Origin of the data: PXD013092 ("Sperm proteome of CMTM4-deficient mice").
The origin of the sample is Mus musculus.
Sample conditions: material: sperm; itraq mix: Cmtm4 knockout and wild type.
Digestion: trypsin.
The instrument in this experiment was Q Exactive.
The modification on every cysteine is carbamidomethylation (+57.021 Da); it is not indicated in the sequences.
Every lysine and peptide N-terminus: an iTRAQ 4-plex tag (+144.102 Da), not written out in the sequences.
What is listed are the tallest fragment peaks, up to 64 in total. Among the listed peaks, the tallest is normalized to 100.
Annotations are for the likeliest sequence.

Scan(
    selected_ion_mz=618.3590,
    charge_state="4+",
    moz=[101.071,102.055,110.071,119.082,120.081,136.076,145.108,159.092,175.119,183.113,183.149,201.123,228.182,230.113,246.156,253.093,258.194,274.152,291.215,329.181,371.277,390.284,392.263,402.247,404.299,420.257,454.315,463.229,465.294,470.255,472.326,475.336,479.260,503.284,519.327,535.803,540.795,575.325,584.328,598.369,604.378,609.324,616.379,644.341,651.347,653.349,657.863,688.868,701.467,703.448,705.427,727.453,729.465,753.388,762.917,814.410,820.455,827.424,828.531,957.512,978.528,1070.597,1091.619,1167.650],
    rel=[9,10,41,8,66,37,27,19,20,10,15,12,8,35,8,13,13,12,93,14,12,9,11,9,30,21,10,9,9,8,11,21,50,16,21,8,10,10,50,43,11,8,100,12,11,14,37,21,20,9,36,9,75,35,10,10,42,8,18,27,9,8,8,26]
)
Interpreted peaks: 291.22 -> y1, 404.30 -> y2, 475.34 -> y3, 604.38 -> y4, 705.43 -> y5, 820.46 -> y6, 957.51 -> y7, 479.26 -> y7²⁺, 1070.60 -> y8, 535.80 -> y8²⁺, 1167.65 -> y9, 584.33 -> y9²⁺, 657.86 -> y10²⁺, 258.19 -> b1, 371.28 -> b2, 472.33 -> b3, 616.38 -> b5, 729.47 -> b6, 828.53 -> b7, 470.26 -> y7-H2O²⁺, 575.33 -> y9-H2O²⁺, 762.92 -> y12-NH3²⁺, 454.32 -> b3-H2O, 598.37 -> b5-H2O, 701.47 -> a6, 183.11 -> internal VT-H2O, 201.12 -> internal VT, 230.11 -> internal TQ, 253.09 -> internal HD, 329.18 -> internal VTQ, 463.23 -> internal PLHD, 101.07 -> imm. Q, 102.06 -> imm. E, 110.07 -> imm. H, 120.08 -> imm. F, 145.11 -> intact tag
Suggested sequence: LLTSGIVTQVFPLHDTEALK, high, 99%
Mods: only the fixed ones
Elemental formula: C108[13C]6H188N26[15N]2O32
Error: -0.7 ppm
Protein match: Anoctamin-10 (Ano10, Q8BH79)
Species: Mus musculus
Order taken from the database: S4-G5, T8-V10